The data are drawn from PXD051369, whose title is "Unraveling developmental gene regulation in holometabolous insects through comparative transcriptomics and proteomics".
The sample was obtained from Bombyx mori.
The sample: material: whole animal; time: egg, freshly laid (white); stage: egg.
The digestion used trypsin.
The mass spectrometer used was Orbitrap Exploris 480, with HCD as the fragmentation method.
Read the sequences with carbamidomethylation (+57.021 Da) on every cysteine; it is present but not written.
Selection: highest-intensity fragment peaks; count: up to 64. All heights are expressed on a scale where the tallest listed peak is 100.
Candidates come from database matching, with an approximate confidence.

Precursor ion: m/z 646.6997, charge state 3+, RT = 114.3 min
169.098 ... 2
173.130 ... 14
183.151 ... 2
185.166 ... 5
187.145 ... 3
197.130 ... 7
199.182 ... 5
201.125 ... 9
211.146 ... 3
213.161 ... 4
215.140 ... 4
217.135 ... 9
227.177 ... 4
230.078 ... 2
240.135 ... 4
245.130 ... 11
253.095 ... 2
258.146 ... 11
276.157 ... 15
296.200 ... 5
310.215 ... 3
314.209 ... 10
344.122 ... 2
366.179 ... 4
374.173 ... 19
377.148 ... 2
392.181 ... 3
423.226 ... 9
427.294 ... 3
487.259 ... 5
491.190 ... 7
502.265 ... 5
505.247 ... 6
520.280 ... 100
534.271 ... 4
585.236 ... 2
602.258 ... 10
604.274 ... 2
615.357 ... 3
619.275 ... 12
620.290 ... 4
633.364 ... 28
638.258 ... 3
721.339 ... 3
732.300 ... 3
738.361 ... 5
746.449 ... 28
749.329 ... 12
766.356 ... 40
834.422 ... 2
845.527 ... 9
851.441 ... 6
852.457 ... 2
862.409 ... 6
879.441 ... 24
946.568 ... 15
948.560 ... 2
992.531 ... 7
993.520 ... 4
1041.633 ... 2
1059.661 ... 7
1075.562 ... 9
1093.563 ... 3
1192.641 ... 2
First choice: KFNDNFILTVILPFEK
Match probability: 99%
Mods: none; Molecular formula: C94H144N20O24; Calculated monoisotopic mass: 1937.0662 Da; Explained intensity: 89%; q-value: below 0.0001; Stretches of unproven order: K1-D4, N5-F6, E15-K16
Peak identities: 173.130 TV-CO internal; 183.151 LP-CO internal; 185.166 VI-CO internal; 187.145 LT-CO internal; 197.130 LT-H2O internal; 199.182 IL-CO internal; 201.125 TV internal; 211.146 LP internal; 213.161 VI internal; 215.140 LT internal; 217.135 PF-CO internal; 227.177 IL internal; 230.078 ND internal; 245.130 PF internal; 258.146 y(2)-H2O+; 276.157 y(2)+; 296.200 LTV-H2O internal; 314.209 LTV internal; 344.122 NDN internal; 374.173 PFE internal; 377.148 FND internal; 423.226 y(3)+; 427.294 ILTV internal; 487.259 LPFE internal; 491.190 FNDN internal; 502.265 y(4)-H2O+; 505.247 b(4)+; 520.280 y(4)+; 602.258 b(5)-NH3+; 615.357 y(5)-H2O+; 633.364 y(5)+; 738.361 a(6)+; 746.449 y(6)+; 749.329 b(6)-NH3+; 766.356 b(6)+; 845.527 y(7)+; 851.441 a(7)+; 862.409 b(7)-NH3+; 879.441 b(7)+; 946.568 y(8)+; 992.531 b(8)+; 1041.633 y(9)-H2O+; 1059.661 y(9)+; 1075.562 b(9)-H2O+; 1093.563 b(9)+; 1192.641 b(10)+